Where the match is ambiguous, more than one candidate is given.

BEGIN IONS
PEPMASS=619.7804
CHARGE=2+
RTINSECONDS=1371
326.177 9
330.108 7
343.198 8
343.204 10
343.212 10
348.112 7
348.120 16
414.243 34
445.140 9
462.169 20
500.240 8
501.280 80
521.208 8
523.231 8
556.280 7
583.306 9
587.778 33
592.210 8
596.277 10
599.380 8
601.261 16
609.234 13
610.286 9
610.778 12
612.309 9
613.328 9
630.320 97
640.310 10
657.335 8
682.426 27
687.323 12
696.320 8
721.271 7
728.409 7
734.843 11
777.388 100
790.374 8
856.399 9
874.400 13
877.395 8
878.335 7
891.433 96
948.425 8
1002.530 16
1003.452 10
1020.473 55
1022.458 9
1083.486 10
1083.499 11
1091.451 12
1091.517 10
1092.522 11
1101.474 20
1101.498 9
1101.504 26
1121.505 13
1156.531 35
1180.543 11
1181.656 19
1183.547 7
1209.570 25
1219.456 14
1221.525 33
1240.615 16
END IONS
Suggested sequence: M(+15.99)AENFESAPAR (confident)
Modified residues: oxidation on M1
Calculated monoisotopic mass: 1237.5397 Da
Precursor mass error: +5.3 ppm
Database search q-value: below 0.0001
Neutral mass: 1237.546 Da
Interpreted peaks:
m/z 777.388: y7
m/z 630.320: y6
m/z 891.433: y8
m/z 501.280: y5
m/z 1020.473: y9
m/z 414.243: y4
m/z 587.778: p-64^2+
m/z 462.169: b4
m/z 348.120: b3
m/z 874.400: y8-17
m/z 609.234: b5
m/z 610.778: p-18^2+
m/z 1092.522: y10 isotope
m/z 1091.517: y10
m/z 343.212: y3
m/z 1003.452: y9-17
m/z 445.140: b4-17
m/z 326.177: y3-17
m/z 612.309: y6-18
m/z 592.210: b5-17
m/z 330.108: b3-18
m/z 878.335: b8-18

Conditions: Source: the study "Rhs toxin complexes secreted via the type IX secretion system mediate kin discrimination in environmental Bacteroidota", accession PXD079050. Sample from Chryseobacterium nematophagum. Recorded for this sample: material: culture supernatant (secreted proteins); time: overnight culture; extract: TCA precipitation. Cleavage enzyme: trypsin. Recorded on timsTOF HT.